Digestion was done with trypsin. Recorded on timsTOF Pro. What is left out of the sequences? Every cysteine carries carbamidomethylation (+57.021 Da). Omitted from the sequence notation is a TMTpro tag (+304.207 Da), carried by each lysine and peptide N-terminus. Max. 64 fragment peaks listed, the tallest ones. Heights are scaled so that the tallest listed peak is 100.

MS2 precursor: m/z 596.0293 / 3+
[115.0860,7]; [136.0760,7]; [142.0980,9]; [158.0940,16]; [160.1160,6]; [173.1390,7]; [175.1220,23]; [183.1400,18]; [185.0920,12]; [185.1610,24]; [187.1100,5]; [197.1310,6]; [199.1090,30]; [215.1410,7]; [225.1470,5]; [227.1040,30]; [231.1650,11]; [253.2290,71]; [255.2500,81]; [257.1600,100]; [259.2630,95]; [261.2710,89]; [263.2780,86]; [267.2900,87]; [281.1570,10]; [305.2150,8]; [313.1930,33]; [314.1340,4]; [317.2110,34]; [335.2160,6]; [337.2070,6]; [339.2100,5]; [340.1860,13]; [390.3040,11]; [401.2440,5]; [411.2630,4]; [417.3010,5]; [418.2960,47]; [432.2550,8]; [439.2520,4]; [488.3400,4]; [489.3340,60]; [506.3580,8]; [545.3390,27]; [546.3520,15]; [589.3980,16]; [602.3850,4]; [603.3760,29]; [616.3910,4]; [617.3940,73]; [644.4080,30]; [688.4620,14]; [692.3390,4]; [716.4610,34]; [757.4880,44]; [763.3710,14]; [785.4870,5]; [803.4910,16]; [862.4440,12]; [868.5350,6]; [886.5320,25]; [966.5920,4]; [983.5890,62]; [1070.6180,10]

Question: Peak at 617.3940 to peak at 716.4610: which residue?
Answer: Subtraction gives 99.0670, which matches the residue mass of valine (V) (99.0684).

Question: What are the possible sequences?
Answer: LAQVSPELVLASVR, 0.99

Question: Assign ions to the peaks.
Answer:
| m/z | ion |
|---|---|
| 432.2550 | y4 |
| 545.3390 | y5 |
| 644.4080 | y6 |
| 757.4880 | y7 |
| 886.5320 | y8 |
| 983.5890 | y9 |
| 1070.6180 | y10 |
| 418.2960 | b1 |
| 489.3340 | b2 |
| 617.3940 | b3 |
| 716.4610 | b4 |
| 803.4910 | b5 |
| 158.0940 | y1-17 |
| 257.1600 | y2-17 |
| 785.4870 | b5-18 |
| 390.3040 | a1 |
| 589.3980 | a3 |
| 688.4620 | a4 |
| 314.1340 | internal-SPE |
| 340.1860 | internal-PEL |
| 439.2520 | internal-PELV |
| 305.2150 | whole tag |

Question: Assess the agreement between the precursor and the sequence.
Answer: The m/z calculates to 596.0301, so the error is -1.3 ppm.

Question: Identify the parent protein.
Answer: Exportin-T (Xpot, G3H9J8), residues 415 to 428.